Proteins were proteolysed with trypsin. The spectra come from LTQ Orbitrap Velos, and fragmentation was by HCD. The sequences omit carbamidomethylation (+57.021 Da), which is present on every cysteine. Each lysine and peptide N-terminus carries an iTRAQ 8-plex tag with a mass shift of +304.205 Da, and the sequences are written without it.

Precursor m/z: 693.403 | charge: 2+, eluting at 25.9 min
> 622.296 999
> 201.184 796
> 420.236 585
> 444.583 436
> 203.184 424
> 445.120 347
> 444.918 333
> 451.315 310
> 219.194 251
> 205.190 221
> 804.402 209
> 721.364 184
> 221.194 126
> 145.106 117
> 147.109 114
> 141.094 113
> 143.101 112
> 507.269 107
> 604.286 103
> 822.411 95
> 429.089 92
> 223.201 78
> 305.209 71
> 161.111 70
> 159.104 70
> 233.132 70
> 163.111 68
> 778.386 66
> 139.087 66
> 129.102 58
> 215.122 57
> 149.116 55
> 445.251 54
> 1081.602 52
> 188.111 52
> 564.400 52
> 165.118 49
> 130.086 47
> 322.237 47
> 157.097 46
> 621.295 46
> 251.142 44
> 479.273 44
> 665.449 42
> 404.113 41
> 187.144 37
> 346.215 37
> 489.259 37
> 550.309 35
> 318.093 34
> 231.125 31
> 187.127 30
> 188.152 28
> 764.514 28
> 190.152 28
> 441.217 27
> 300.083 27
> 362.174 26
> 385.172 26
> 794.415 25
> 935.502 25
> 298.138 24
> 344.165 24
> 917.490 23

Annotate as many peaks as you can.
y1 +K at 451.315, y2 +L at 564.400, y3 +T at 665.449, y4 +V at 764.514, b1 +D at 420.236, b2 +S at 507.269, b3 +D at 622.296, b4 +V at 721.364, b5 +T at 822.411, b6 +L at 935.502, b2-H2O at 489.259, b3-H2O at 604.286, b5-H2O at 804.402, b6-H2O at 917.490, a2 at 479.273, a5 at 794.415, tag ion at 305.209

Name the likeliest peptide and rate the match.
DSDVTLK 0.90

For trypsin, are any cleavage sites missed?
Zero missed sites.